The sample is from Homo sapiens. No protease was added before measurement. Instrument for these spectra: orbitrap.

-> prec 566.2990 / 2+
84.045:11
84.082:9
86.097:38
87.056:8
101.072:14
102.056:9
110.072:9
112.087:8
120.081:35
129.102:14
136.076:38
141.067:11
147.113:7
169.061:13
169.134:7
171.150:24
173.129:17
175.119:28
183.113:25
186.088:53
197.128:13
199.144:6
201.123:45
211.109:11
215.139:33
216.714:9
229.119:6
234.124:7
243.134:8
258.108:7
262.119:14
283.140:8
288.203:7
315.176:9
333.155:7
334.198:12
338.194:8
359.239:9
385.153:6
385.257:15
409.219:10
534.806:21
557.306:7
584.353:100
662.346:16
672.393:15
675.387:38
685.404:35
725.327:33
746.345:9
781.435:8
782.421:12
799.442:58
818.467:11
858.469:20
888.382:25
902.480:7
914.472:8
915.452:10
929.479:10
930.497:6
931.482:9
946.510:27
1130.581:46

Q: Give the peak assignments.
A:
- 175.119: y1
- 288.203: y2
- 359.239: y3
- 584.353: y5
- 685.404: y6
- 799.442: y7
- 946.510: y8
- 186.088: b2
- 333.155: b3
- 334.198: y6-H2O++
- 781.435: y7-H2O
- 782.421: y7-NH3
- 929.479: y8-NH3
- 169.061: b2-NH3
- 84.045: Q-NH3 immonium
- 86.097: L/I immonium
- 87.056: N immonium
- 101.072: Q immonium
- 112.087: R-NH3 immonium
- 120.081: F immonium

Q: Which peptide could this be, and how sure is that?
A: ANFNTPQALR, 0.99

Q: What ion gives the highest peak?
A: m/z: 584.353 | Ion: y5 | Description: the last 5 residues (PQALR), charge 1+

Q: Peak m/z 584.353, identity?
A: The signal at m/z 584.353 is annotated y5: the last 5 residues (PQALR), charge 1+.

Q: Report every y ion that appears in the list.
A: y1, y2, y3, y5, y6, y7 and y8.